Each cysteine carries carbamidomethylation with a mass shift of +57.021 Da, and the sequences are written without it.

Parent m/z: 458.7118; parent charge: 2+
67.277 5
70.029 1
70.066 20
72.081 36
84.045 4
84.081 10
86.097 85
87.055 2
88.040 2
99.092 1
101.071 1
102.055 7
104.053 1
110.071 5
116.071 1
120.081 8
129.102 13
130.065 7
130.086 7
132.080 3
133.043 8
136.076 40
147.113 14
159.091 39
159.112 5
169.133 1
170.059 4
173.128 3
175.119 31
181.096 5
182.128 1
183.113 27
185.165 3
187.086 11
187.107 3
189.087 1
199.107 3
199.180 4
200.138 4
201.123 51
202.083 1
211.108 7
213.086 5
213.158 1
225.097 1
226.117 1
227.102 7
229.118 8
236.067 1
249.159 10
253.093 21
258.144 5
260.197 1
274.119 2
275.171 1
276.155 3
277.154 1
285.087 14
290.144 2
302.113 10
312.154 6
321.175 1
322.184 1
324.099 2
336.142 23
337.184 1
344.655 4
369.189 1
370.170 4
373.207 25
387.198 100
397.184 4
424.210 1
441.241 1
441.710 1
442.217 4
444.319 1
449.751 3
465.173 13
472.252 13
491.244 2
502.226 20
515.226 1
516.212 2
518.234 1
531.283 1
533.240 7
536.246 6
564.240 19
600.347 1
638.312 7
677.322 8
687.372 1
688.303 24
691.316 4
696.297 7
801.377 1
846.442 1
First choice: EVWDPDR (prob. 98%)
Mods: none; Theoretical neutral mass: 915.4086 Da; Precursor mass error: +0.4 ppm; Explained intensity: 45%; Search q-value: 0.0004; Protein match: Nucleoplasmin core domain-containing protein (NEZAVI_LOCUS12757, A0A9P0HKI7); Residues: 18-24; Species: Nezara viridula; Measured neutral mass: 915.409 Da
Ion assignments: 387.20 [y3]; 201.12 [a2]; 159.09 [imm W]; 72.08 [imm V]; 175.12 [y1]; 688.30 [y5]; 336.14 [y5-NH3++]; 502.23 [y4]; 70.07 [imm P]; 302.11 [internal-WD]; 229.12 [b2]; 102.06 [a1]; 211.11 [b2-H2O]; 213.09 [internal-DP]; 397.18 [b3-H2O]; 84.05 [imm E-H2O]; 344.66 [y5++]; 370.17 [y3-NH3]; 290.14 [y2]; 88.04 [imm D]; 274.12 [internal-WD-CO]; 369.19 [y3-H2O]

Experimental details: Origin (species): Nezara viridula. Sample conditions: material: salivary glands; sex and stage: mature female; extract: soluble protein extract, trypsin digest. Digestion: trypsin. Spectra from Q Exactive Plus.